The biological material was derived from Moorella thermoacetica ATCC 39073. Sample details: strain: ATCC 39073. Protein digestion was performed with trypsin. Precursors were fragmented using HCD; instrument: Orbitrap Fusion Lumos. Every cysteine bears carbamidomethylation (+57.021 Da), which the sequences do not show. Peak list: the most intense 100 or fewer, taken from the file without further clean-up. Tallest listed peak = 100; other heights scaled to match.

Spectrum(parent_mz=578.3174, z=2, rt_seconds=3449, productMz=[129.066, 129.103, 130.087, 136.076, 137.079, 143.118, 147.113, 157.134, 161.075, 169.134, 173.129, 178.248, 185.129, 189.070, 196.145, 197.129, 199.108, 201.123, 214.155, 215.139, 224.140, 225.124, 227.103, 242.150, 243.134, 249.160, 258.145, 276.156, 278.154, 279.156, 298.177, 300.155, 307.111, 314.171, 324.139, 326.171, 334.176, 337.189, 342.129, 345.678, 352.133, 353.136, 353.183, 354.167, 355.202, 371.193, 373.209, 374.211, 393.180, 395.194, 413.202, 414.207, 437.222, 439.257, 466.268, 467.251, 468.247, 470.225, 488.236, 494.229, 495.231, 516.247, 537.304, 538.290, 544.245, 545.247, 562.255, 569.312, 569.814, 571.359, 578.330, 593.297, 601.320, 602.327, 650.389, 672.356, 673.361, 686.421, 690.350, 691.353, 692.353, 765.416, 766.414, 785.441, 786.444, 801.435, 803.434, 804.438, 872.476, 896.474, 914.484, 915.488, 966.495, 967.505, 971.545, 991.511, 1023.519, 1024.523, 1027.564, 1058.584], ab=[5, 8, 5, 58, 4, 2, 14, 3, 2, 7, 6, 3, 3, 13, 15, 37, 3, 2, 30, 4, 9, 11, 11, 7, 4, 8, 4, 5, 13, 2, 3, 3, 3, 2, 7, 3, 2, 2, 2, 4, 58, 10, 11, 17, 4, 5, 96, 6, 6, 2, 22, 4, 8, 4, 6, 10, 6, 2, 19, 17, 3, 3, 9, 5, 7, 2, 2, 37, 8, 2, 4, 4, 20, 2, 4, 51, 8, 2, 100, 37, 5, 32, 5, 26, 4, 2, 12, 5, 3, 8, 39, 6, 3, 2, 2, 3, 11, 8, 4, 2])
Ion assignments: 147.113 (y1 +K), 276.156 (y2 +E), 373.209 (y3 +P), 488.236 (y4 +D), 601.320 (y5 +L), 672.356 (y6 +A), 785.441 (y7 +L), 914.484 (y8 +E), 1027.564 (y9 +I), 242.150 (b2 +QI), 371.193 (b3 +E), 129.103 (y1-H2O), 130.087 (y1-NH3), 258.145 (y2-H2O), 355.202 (y3-H2O), 470.225 (y4-H2O), 896.474 (y8-H2O), 224.140 (b2-H2O), 225.124 (b2-NH3), 353.183 (b3-H2O), 354.167 (b3-NH3), 466.268 (b4-H2O), 467.251 (b4-NH3), 537.304 (b5-H2O), 538.290 (b5-NH3), 650.389 (b6-H2O), 765.416 (b7-H2O), 991.511 (b9-H2O), 214.155 (a2), 569.312 (precursor-H2O 2+), 157.134 (internal-LA-CO), 185.129 (internal-LA), 199.108 (internal-PE-CO), 215.139 (internal-IE-CO), 227.103 (internal-PE), 243.134 (internal-IE), 300.155 (internal-ALD), 314.171 (internal-ELA), 326.171 (internal-LDP), 342.129 (internal-DPE), 374.211 (y3 iso1), 569.814 (precursor-H2O 2+ iso1), 602.327 (y5 iso1), 673.361 (y6 iso1), 766.414 (b7-H2O iso1), 786.444 (y7 iso1), 915.488 (y8 iso1)
Peptide: QIELALDPEK - 0.99
Mods: none; Elemental formula: C51H86N12O18; Theoretical neutral mass: 1154.6183 Da
Another precursor seems to contribute: MGYIPVTDMK, 2+, precursor 577.78. Ions: 189.070 (b2), 278.154 (y2), 352.133 (b3), 393.180 (y3), 494.229 (y4), 593.297 (y5), 690.350 (y6), 803.434 (y7), 966.495 (y8), 1023.519 (y9)